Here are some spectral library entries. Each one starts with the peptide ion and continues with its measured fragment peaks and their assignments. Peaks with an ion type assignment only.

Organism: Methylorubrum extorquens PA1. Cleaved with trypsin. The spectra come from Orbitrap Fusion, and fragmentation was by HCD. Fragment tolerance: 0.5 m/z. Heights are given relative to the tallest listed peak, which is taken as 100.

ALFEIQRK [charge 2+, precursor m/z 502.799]
120.04	22	imm(F)
147.06	3	y1
157.06	55	a2
185.12	26	b2
303.23	8	y2
328.30	9	y5-H2O^2
332.25	9	b3
410.97	100	y6^2
431.34	22	y3
432.24	3	y3 iso1
461.38	6	b4
467.44	22	y7^2
527.42	5	y4-NH3
544.50	38	y4
545.41	11	y4 iso1
673.53	40	y5
674.42	10	y5 iso1
802.49	4	y6-H2O
820.63	48	y6
821.57	15	y6 iso1
Match confidence: 0.99

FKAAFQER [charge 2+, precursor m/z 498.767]
175.11	6	y1
276.17	19	b2
329.23	4	b3-H2O
418.24	3	b4
425.35	22	y7^2
432.47	5	y3
562.37	2	y4-NH3
579.48	13	y4
650.47	28	y5
651.45	6	y5 iso1
721.52	100	y6
722.51	21	y6 iso1
849.70	4	y7
Match confidence: 0.99

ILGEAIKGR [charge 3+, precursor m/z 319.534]
175.17	46	y1
199.31	29	a2
232.05	70	y2
237.25	14	y4^2
272.55	36	y5^2
337.34	19	y6^2
360.23	98	y3
361.16	28	y3 iso1
365.67	33	y7^2
473.42	48	y4
474.40	19	y4 iso1
544.44	100	y5
545.55	21	y5 iso1
673.49	15	y6
730.57	33	y7
731.56	16	y7 iso1
Match confidence: 0.99